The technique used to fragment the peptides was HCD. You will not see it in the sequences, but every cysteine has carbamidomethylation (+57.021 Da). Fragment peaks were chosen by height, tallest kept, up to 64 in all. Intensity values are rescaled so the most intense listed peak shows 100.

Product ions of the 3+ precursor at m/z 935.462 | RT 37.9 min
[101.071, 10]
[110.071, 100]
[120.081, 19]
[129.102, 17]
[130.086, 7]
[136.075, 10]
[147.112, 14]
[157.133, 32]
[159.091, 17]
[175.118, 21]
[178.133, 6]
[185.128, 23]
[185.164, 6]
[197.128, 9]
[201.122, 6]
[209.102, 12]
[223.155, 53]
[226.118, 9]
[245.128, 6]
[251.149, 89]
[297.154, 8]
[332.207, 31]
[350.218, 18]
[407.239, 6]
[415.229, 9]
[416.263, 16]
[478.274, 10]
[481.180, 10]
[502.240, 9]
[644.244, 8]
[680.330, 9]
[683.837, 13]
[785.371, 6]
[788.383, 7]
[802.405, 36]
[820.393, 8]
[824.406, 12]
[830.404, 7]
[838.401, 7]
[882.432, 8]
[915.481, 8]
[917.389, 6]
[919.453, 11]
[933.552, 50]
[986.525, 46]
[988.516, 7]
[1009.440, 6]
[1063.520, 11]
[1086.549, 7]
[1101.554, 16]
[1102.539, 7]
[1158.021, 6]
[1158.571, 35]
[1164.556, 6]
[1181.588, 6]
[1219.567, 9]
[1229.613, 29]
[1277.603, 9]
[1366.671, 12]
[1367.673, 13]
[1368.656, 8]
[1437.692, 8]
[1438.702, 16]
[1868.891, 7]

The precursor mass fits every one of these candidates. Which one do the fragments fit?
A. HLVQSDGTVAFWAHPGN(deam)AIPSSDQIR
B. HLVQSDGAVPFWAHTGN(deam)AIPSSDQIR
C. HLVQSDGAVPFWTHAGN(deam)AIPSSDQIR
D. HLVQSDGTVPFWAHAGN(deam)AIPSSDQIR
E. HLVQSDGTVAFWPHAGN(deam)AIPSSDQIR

D

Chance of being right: 0.99
Assignments:
175.118 y1
416.263 y3
802.405 y7
915.481 y8
986.525 y9
1101.554 y10
1158.571 y11
1229.613 y12
1366.671 y13
683.837 y13^2
1437.692 y14
1277.603 y24^2
251.149 b2
350.218 b3
478.274 b4
680.330 b6
838.401 b8
1181.588 b11
1367.673 b12
1438.702 b13
788.383 b14^2
785.371 y7-NH3
1219.567 y23-NH3^2
332.207 b3-H2O
820.393 b8-H2O
919.453 b9-H2O
1164.556 b11-NH3
223.155 a2
157.133 int(AI-CO)
185.128 int(AI)
197.128 int(VP)
201.122 int(TV)
209.102 int(AH)
245.128 int(PF)
502.240 int(PFWA)
101.071 imm(Q)
110.071 imm(H)
120.081 imm(F)
159.091 imm(W)